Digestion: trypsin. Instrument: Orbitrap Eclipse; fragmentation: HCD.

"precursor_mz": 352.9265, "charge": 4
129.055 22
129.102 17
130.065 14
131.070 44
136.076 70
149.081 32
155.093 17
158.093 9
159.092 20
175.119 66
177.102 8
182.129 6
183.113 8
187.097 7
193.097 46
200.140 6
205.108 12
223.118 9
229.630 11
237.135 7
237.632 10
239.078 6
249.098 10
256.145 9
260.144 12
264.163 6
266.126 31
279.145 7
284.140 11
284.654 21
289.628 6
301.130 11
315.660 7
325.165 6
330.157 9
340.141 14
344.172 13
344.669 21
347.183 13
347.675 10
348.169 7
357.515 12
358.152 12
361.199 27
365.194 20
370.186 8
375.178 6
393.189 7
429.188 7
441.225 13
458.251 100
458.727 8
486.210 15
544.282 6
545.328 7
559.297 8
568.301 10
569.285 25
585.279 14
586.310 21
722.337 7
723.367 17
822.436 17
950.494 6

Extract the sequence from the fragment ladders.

Precursor: m/z 352.9265; charge: 4+; neutral mass: 1407.677 Da.

y series from the C-terminal end, starting value H2O + H+ (19.018):
y1 175.119: +156.101 = R
y2 361.199: +186.080 = W
y3 458.251: +97.052 = P
y4 586.310: +128.059 = Q
y5 723.367: +137.057 = H
y6 822.436: +99.069 = V
y7 950.494: +128.058 = Q
How far from the last y ion to MH+? 458.19 = a gap that this step does not resolve

So far the sequence reads [gap 458.19]QVHQPWR, with masses in place of the unread parts.

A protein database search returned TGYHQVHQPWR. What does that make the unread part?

TGYH accounts for the 458.19 gap (calc. 458.191).
Peptide mass: 1407.680 Da (calculated).

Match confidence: 0.99
Annotated peaks: {"175.12": "y1", "361.20": "y2", "458.25": "y3", "229.63": "y3^2", "586.31": "y4", "723.37": "y5", "822.44": "y6", "950.49": "y7", "544.28": "y8^2", "158.09": "y1-17", "344.17": "y2-17", "441.23": "y3-17", "568.30": "y4-18", "569.29": "y4-17", "237.14": "int. VH", "256.15": "int. PW-28", "266.13": "int. HQ", "284.14": "int. PW", "301.13": "int. YH", "358.15": "int. GYH", "365.19": "int. HQV", "429.19": "int. YHQ", "486.21": "int. GYHQ", "136.08": "Y immonium", "159.09": "W immonium"}